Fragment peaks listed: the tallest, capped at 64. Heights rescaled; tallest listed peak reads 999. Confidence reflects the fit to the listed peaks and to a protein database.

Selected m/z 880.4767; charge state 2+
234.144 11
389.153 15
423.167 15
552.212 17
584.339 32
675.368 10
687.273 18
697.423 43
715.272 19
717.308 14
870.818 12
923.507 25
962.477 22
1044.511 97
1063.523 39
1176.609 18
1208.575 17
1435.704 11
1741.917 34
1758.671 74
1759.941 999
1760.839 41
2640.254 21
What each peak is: y2 234.144 | y6 675.368 | y9 962.477 | y10 1063.523 | y11 1176.609 | b5 584.339 | b6 697.423 | p 1759.941
Proposed peptide: KDVLQITGTENVDISK (very likely, 90%)
Formula: C75H130N20O28
Calculated monoisotopic mass: 1758.9363 Da
Error: +1.4 ppm
Bond coverage: 5 of 15
Neutral mass: 1758.939 Da
Order taken from the database: K1-Q5, G8-E10, N11-I14, S15-K16

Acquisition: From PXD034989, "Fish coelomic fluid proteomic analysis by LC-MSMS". Proteins were proteolysed with trypsin. Spectra were acquired on timsTOF Pro.